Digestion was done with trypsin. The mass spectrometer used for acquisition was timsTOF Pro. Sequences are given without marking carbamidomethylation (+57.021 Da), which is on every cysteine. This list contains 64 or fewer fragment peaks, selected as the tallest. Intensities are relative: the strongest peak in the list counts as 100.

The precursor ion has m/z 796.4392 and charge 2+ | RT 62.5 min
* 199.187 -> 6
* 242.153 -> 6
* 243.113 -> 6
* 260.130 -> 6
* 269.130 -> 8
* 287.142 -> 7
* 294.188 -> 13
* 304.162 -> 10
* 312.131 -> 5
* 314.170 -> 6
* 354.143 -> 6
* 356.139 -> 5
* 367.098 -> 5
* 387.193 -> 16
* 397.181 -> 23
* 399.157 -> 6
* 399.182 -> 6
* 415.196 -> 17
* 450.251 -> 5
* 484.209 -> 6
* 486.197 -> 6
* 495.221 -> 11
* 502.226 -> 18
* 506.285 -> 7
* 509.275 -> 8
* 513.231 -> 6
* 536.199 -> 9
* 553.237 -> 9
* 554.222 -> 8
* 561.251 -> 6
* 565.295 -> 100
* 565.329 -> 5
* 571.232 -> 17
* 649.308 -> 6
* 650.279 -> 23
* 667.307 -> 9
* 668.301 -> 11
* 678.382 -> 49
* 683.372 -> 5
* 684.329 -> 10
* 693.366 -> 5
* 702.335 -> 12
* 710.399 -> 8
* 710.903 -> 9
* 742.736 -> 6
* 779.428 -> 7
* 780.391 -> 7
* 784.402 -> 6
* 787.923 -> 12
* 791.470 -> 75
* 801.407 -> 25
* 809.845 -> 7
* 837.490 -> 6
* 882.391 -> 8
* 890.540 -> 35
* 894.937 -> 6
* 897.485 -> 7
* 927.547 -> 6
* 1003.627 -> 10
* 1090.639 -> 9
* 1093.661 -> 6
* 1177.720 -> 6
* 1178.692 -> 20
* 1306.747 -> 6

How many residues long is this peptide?
15 amino acid residues.

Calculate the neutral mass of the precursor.
1590.864 Da, which is the difference m/z − 1.00728 multiplied by 2.

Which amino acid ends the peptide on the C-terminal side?
Lysine, i.e. K.

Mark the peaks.
565.295: y5; 678.382: y6 +I; 791.470: y7 +L; 890.540: y8 +V; 1003.627: y9 +L; 1090.639: y10 +S; 710.399: y13++ +NQS; 415.196: b4; 502.226: b5 +S; 702.335: b7 +SL; 801.407: b8 +V; 269.130: b3-H2O; 397.181: b4-H2O; 484.209: b5-H2O; 684.329: b7-H2O; 897.485: b9-NH3; 787.923: precursor-NH3++; 710.903: y13++ iso1

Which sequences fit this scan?
ATNQSSLVLIGDVFK (confidence 99%)

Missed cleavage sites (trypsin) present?
Count: 0.

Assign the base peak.
The signal at m/z 565.295 is annotated y5: the last 5 residues (GDVFK), charge 1+.

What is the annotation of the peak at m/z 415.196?
The peak at m/z 415.196 belongs to b4, i.e. the first 4 residues (ATNQ), charge 1+.

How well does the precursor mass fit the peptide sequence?
Computed m/z 796.4381, giving +1.3 ppm error.